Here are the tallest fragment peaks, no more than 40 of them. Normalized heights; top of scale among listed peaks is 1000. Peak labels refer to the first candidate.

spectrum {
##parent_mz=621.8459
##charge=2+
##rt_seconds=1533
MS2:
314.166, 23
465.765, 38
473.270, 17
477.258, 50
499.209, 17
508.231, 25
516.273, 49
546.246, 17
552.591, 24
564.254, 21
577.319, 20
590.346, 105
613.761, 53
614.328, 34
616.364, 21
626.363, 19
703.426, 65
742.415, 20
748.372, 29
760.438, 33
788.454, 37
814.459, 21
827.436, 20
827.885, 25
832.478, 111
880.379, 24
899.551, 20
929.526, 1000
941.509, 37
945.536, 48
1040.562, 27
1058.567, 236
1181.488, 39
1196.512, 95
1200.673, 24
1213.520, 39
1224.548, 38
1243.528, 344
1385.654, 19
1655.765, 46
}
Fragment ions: {"b3": 314.166, "y5": 477.258, "y11-H2O^2": 577.319, "y6": 590.346, "y7": 703.426, "y8-H2O": 814.459, "y8": 832.478, "y9": 929.526, "y10-H2O": 1040.562, "y10": 1058.567}
Peptide call: ALEPEIITTGAK
Reliability: very strong
Molecular formula: C55H95N13O19
Monoisotopic mass: 1241.6867 Da
Error: -7.6 ppm
Cleavages seen: 6 of 11
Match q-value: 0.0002
Source protein: DEAD/DEAH box helicase (PDIGIT_LOCUS3106, A0A9W4U756)
Protein positions: 524-535
Taxon: Periconia digitata
Precursor neutral mass: 1241.677 Da

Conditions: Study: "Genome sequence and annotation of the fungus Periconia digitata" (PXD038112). Source organism: Periconia digitata. Recorded for this sample: strain: Y3 (CNCM I-4278); material: mycelium. Protease for the digest: trypsin. Spectra from timsTOF Pro.